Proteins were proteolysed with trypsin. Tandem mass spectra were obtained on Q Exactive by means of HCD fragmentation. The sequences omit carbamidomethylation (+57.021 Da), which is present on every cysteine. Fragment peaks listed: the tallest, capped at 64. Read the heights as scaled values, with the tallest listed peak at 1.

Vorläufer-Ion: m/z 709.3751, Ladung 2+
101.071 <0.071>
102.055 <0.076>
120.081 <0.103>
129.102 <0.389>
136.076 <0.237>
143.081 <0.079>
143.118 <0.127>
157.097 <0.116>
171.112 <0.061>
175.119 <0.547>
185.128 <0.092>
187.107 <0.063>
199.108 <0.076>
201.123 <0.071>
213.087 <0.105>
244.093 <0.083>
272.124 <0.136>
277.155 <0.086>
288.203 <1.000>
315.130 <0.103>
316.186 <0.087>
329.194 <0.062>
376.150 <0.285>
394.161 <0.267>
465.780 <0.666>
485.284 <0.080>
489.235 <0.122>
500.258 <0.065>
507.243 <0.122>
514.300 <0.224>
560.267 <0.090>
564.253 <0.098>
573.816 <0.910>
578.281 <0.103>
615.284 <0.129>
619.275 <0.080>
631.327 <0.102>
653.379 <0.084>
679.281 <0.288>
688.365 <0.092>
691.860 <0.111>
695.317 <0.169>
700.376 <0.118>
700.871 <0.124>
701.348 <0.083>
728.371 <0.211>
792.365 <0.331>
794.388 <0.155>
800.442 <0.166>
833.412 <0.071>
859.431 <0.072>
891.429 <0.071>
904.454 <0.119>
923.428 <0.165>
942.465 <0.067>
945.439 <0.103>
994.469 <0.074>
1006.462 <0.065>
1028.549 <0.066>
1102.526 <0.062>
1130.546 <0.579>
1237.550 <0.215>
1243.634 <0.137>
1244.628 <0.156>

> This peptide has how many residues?
12 residues.

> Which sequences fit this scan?
GVDTDLFRPELR (confidence 0.99)

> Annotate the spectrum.
102.06 → E immonium
120.08 → F immonium
129.10 → a2
157.10 → b2
175.12 → y1
272.12 → b3
288.20 → y2
465.78 → y7 2+
514.30 → y4
573.82 → y9 2+
631.33 → y10 2+
653.38 → y5-NH3
700.38 → p-H2O 2+
700.87 → p-NH3 2+
800.44 → y6-NH3
904.45 → b8
1028.55 → y8-NH3
1130.55 → b10
1243.63 → b11
1244.63 → y10-NH3

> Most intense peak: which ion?
The identity of the m/z 288.203 peak is y2: the last 2 residues (LR), charge 1+.